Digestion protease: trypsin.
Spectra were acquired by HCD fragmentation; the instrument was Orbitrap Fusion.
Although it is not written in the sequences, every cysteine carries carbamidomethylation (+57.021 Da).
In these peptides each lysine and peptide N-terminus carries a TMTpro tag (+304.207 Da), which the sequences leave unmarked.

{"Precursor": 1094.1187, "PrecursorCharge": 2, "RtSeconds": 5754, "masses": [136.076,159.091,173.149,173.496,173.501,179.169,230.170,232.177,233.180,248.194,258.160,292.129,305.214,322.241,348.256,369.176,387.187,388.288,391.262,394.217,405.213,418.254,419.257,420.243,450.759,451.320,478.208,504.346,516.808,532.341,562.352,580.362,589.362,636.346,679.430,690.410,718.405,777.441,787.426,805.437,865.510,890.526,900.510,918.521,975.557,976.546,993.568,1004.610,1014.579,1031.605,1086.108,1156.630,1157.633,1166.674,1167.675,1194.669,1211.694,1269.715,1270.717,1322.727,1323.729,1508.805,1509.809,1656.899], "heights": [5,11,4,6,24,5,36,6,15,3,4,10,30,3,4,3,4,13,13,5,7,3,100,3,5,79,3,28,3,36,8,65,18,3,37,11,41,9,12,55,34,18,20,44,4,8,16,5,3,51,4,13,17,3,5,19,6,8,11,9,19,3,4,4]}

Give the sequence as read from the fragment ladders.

The precursor has m/z 1094.1187 and charge 2+, which gives a neutral mass of 2186.223 Da.

y ladder as read from the C-terminus, with water plus a proton (19.018) as the base:
y1 451.320: +432.302 = K(+304.21)
y2 580.362: +129.042 = E
y3 679.430: +99.068 = V
y4 865.510: +186.080 = W
y5 993.568: +128.058 = Q
y6 1156.630: +163.062 = Y
y7 1269.715: +113.085 = L/I
Last y ion to whole peptide (MH+): 917.52 = a gap, not read here

b ions read from the N-terminal end; the starting point is a proton (1.007):
b1 419.257: +418.250 = N with the terminal +304.21
b2 532.341: +113.084 = L/I
b3 589.362: +57.021 = G
b4 718.405: +129.043 = E
b5 805.437: +87.032 = S
b6 918.521: +113.084 = L/I
b7 1031.605: +113.084 = L/I
b8 1194.669: +163.064 = Y
b9 1322.727: +128.058 = Q
b10 1508.805: +186.078 = W
Subtracting water and the last b ion from MH+: 660.41 = a gap, not read here

Peptide matched to the spectrum: NIGESILYQWVEK, computed mass 2186.223 Da. The mass differences alone cannot distinguish L from I.

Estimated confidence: almost certain
What each peak is: 451.320: y1, 580.362: y2, 679.430: y3, 865.510: y4, 993.568: y5, 1156.630: y6, 1269.715: y7, 419.257: b1, 532.341: b2, 589.362: b3, 718.405: b4, 805.437: b5, 918.521: b6, 1031.605: b7, 1194.669: b8, 1322.727: b9, 1508.805: b10, 562.352: y2-H2O, 975.557: y5-H2O, 976.546: y5-NH3, 787.426: b5-H2O, 900.510: b6-H2O, 1014.579: b7-NH3, 391.262: a1, 504.346: a2, 690.410: a4, 777.441: a5, 890.526: a6, 1166.674: a8, 292.129: int(YQ), 387.187: int(IGES), 405.213: int(LYQ), 478.208: int(YQW), 136.076: imm(Y), 159.091: imm(W), 305.214: tag ion, 1157.633: y6 M+1, 1270.717: y7 M+1, 1509.809: b10 M+1